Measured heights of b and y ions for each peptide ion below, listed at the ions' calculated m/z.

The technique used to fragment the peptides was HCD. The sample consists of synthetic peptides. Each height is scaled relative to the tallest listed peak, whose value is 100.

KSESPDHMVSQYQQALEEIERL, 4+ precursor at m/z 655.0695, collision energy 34
(132.102, 21) "y1"
(173.092, 2) "b3++"
(216.134, 3) "b2"
(261.121, 2) "b7+++"
(288.203, 21) "y2"
(345.177, 3) "b3"
(391.177, 14) "b7++"
(409.521, 1) "b11+++"
(417.246, 32) "y3"
(432.209, 3) "b4"
(451.253, 4) "y7++"
(456.698, 16) "b8++"
(463.875, 3) "b12+++"
(506.232, 24) "b9++"
(506.561, 8) "b13+++"
(530.330, 36) "y4"
(549.247, 26) "b14+++"
(549.748, 22) "b10++"
(572.926, 13) "b15+++"
(613.777, 100) "b11++"
(644.289, 6) "b6"
(659.372, 64) "y5"
(695.309, 56) "b12++"
(734.344, 2) "b19+++"
(759.338, 39) "b13++"
(781.348, 7) "b7"
(788.415, 94) "y6"
(823.367, 19) "b14++"
(858.886, 17) "b15++"
(901.499, 52) "y7"
(912.388, 4) "b8"
(915.428, 4) "b16++"
(972.536, 28) "y8"
(1011.456, 8) "b9"
(1098.488, 4) "b10"
(1100.595, 12) "y9"
(1226.547, 4) "b11"

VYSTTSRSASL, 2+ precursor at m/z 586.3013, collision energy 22
(132.102, 6) "y1"
(219.134, 31) "y2"
(263.139, 88) "b2"
(290.171, 2) "y3"
(350.171, 17) "b3"
(377.203, 3) "y4"
(451.219, 2) "b4"
(455.235, 9) "y9++"
(477.238, 5) "b9++"
(520.754, 16) "b10++"
(533.304, 5) "y5"
(536.767, 16) "y10++"
(552.266, 2) "b5"
(620.336, 16) "y6"
(721.384, 16) "y7"
(795.400, 3) "b7"
(822.432, 17) "y8"
(882.432, 2) "b8"
(909.464, 100) "y9"
(953.469, 15) "b9"
(1040.501, 4) "b10"
(1072.527, 8) "y10"

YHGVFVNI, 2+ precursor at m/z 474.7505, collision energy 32
(132.102, 33) "y1"
(246.145, 23) "y2"
(301.130, 44) "b2"
(358.151, 33) "b3"
(457.219, 44) "b4"
(604.288, 100) "b5"
(703.356, 31) "b6"
(817.399, 17) "b7"

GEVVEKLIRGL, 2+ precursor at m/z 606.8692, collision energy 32
(187.071, 51) "b2"
(189.123, 1) "y2"
(286.140, 88) "b3"
(345.224, 18) "y3"
(350.247, 9) "y6++"
(385.208, 15) "b4"
(414.769, 9) "y7++"
(458.309, 31) "y4"
(464.303, 41) "y8++"
(512.811, 15) "b9++"
(513.837, 56) "y9++"
(514.251, 7) "b5"
(541.322, 3) "b10++"
(571.393, 59) "y5"
(578.358, 6) "y10++"
(642.346, 1) "b6"
(699.488, 68) "y6"
(755.430, 8) "b7"
(828.530, 100) "y7"
(868.514, 3) "b8"
(927.599, 59) "y8"
(1026.667, 13) "y9"

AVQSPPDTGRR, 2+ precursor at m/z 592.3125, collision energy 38
(171.113, 44) "b2"
(175.119, 65) "y1"
(299.171, 50) "b3"
(351.188, 21) "y6++"
(386.203, 18) "b4"
(399.714, 100) "y7++"
(443.230, 29) "y8++"
(489.289, 76) "y4"
(505.257, 3) "b10++"
(507.260, 24) "y9++"
(556.794, 24) "y10++"
(604.316, 6) "y5"
(695.336, 3) "b7"
(701.369, 24) "y6"
(798.422, 50) "y7"
(885.454, 29) "y8"
(1009.506, 6) "b10"
(1013.512, 12) "y9"

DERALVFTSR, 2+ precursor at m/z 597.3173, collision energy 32
(175.119, 8) "y1"
(245.077, 2) "b2"
(262.151, 1) "y2"
(363.199, 1) "y3"
(401.178, 3) "b3"
(475.283, 13) "y8++"
(510.267, 6) "y4"
(539.804, 100) "y9++"
(585.299, 1) "b5"
(609.336, 6) "y5"
(684.367, 3) "b6"
(722.420, 4) "y6"
(793.457, 8) "y7"
(831.436, 3) "b7"
(1019.516, 2) "b9"

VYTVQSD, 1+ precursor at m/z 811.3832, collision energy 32
(134.045, 29) "y1"
(263.139, 72) "b2"
(349.135, 40) "y3"
(364.187, 100) "b3"
(448.204, 6) "y4"
(463.255, 9) "b4"

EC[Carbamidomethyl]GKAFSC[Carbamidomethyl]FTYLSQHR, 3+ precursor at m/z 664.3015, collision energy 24
(175.119, 20) "y1"
(264.138, 6) "y4++"
(290.081, 15) "b2"
(312.178, 16) "y2"
(320.680, 14) "y5++"
(402.212, 29) "y6++"
(440.236, 18) "y3"
(452.735, 23) "y7++"
(470.686, 8) "b8++"
(475.197, 3) "b4"
(526.270, 15) "y8++"
(527.268, 100) "y4"
(544.220, 9) "b9++"
(546.234, 5) "b5"
(594.744, 22) "b10++"
(606.285, 7) "y9++"
(640.353, 93) "y5"
(649.801, 17) "y10++"
(676.276, 11) "b11++"
(693.302, 7) "b6"
(723.335, 22) "y11++"
(758.854, 39) "y12++"
(803.416, 72) "y6"
(822.901, 9) "y13++"
(851.412, 69) "y14++"
(904.464, 59) "y7"
(908.893, 8) "b15++"
(940.365, 10) "b8"
(1051.532, 16) "y8"
(1087.434, 8) "b9"
(1188.481, 11) "b10"
(1351.545, 3) "b11"

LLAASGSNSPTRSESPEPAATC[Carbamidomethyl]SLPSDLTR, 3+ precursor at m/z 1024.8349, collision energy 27
(175.119, 4) "y1"
(227.175, 35) "b2"
(276.167, 2) "y2"
(298.213, 31) "b3"
(344.685, 3) "y6++"
(369.250, 9) "b4"
(389.251, 11) "y3"
(456.282, 5) "b5"
(504.278, 2) "y4"
(513.303, 4) "b6"
(524.758, 3) "y9++"
(575.282, 3) "y10++"
(591.310, 4) "y5"
(600.335, 2) "b7"
(621.826, 1) "b13++"
(686.347, 9) "b14++"
(688.362, 88) "y6"
(694.846, 100) "y13++"
(714.378, 4) "b8"
(729.863, 10) "b15++"
(801.446, 17) "y7"
(807.893, 35) "y15++"
(842.910, 21) "b17++"
(851.409, 13) "y16++"
(888.479, 23) "y8"
(891.437, 5) "b18++"
(926.955, 11) "b19++"
(959.447, 2) "y18++"
(962.474, 13) "b20++"
(999.511, 2) "b11"
(1012.998, 3) "b21++"
(1037.497, 3) "y19++"
(1048.509, 27) "y9"
(1088.021, 1) "y20++"
(1093.013, 3) "b22++"
(1136.547, 21) "y21++"
(1149.557, 38) "y10"
(1155.612, 5) "b12"
(1180.063, 12) "y22++"
(1193.071, 4) "b24++"
(1220.594, 23) "y11"
(1237.085, 10) "y23++"
(1242.644, 2) "b13"
(1280.601, 10) "y24++"
(1291.631, 5) "y12"
(1309.112, 28) "y25++"
(1352.628, 42) "y26++"
(1371.686, 15) "b14"
(1388.146, 16) "y27++"
(1388.684, 59) "y13"
(1423.665, 32) "y28++"
(1458.718, 30) "b15"
(1480.207, 2) "y29++"
(1517.726, 3) "y14"
(1614.779, 7) "y15"
(1684.814, 25) "b17"
(1701.811, 3) "y16"
(1852.904, 2) "b19"
(1923.941, 2) "b20"

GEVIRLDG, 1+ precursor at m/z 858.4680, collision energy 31
(187.071, 7) "b2"
(286.140, 56) "b3"
(399.224, 10) "b4"
(460.251, 9) "y4"
(555.325, 39) "b5"
(668.409, 13) "b6"
(672.404, 41) "y6"
(783.436, 100) "b7"

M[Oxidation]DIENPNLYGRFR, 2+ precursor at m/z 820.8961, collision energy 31
(175.119, 9) "y1"
(263.070, 6) "b2"
(322.187, 2) "y2"
(376.154, 9) "b3"
(511.780, 11) "y8++"
(568.802, 32) "y9++"
(633.323, 4) "y10++"
(689.865, 100) "y11++"
(747.378, 4) "y12++"
(1022.553, 6) "y8"

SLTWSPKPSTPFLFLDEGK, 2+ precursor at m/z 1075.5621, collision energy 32
(147.113, 27) "y1"
(201.123, 28) "b2"
(204.134, 44) "y2"
(302.171, 34) "b3"
(333.177, 37) "y3"
(448.204, 52) "y4"
(561.288, 36) "y5"
(575.282, 16) "b5"
(665.346, 16) "b12++"
(708.356, 33) "y6"
(788.424, 18) "y14++"
(821.440, 24) "y7"
(1065.562, 49) "y9"
(1166.609, 17) "y10"
(1253.641, 16) "y11"
(1329.684, 20) "b12"
(1350.694, 100) "y12"
(1478.789, 21) "y13"
(1575.842, 67) "y14"
(1662.874, 15) "y15"

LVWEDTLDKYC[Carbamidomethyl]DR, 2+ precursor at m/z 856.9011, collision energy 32
(175.119, 45) "y1"
(213.160, 17) "b2"
(399.239, 7) "b3"
(450.177, 8) "y3"
(528.282, 7) "b4"
(535.750, 9) "y8++"
(593.264, 14) "y9++"
(613.240, 18) "y4"
(657.785, 11) "y10++"
(741.335, 43) "y5"
(750.825, 73) "y11++"
(800.359, 14) "y12++"
(857.440, 100) "b7"
(969.446, 18) "y7"
(1070.494, 29) "y8"
(1185.521, 42) "y9"
(1314.563, 37) "y10"
(1500.642, 29) "y11"

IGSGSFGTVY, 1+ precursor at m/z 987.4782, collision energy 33
(171.113, 25) "b2"
(182.081, 25) "y1"
(258.145, 70) "b3"
(281.150, 95) "y2"
(315.166, 55) "b4"
(402.198, 70) "b5"
(549.267, 100) "b6"
(586.287, 60) "y5"
(606.288, 45) "b7"
(707.336, 85) "b8"
(806.404, 60) "b9"
(874.394, 15) "y9"